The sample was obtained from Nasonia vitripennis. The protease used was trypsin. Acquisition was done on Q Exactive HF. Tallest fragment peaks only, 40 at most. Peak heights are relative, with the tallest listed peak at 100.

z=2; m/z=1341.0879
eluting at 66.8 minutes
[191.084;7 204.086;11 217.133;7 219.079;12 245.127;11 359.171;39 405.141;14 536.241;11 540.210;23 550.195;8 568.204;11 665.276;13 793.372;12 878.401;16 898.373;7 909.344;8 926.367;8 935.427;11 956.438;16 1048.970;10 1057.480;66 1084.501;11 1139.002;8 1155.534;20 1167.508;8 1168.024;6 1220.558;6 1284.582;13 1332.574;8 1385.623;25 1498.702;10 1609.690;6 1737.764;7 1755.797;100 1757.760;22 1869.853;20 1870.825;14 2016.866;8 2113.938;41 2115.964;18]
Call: SMEGYPFNPC[+57.0215]LTEAQYKEMEEK
Certainty: firm, 99%
Close rivals: none in contention
Mods: carbamidomethylation on C10
Molecular formula: C116H173N27O40S3
Monoisotopic mass: 2680.1495 Da
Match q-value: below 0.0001
Fragment assignments:
[191.084;7(a2+) 204.086;11(?) 217.133;7(internal-PF-CO) 219.079;12(b2+) 245.127;11(internal-PF) 359.171;39(internal-PFN) 405.141;14(b4+) 536.241;11(y4+) 540.210;23(a5+) 550.195;8(b5-H2O+) 568.204;11(b5+) 665.276;13(y5+) 793.372;12(y6+) 878.401;16(y14++) 898.373;7(a8+) 909.344;8(b8-NH3+) 926.367;8(b8+) 935.427;11(y15++) 956.438;16(y7+) 1048.970;10(y17-NH3++) 1057.480;66(y17++) 1084.501;11(y8+) 1139.002;8(b19++) 1155.534;20(y9+) 1167.508;8(y19++) 1168.024;6(?) 1220.558;6(?) 1284.582;13(y10+) 1332.574;8(parent-NH3++) 1385.623;25(y11+) 1498.702;10(y12+) 1609.690;6(?) 1737.764;7(y14-H2O+) 1755.797;100(y14+) 1757.760;22(?) 1869.853;20(y15+) 1870.825;14(?) 2016.866;8(b17+) 2113.938;41(y17+) 2115.964;18(?)]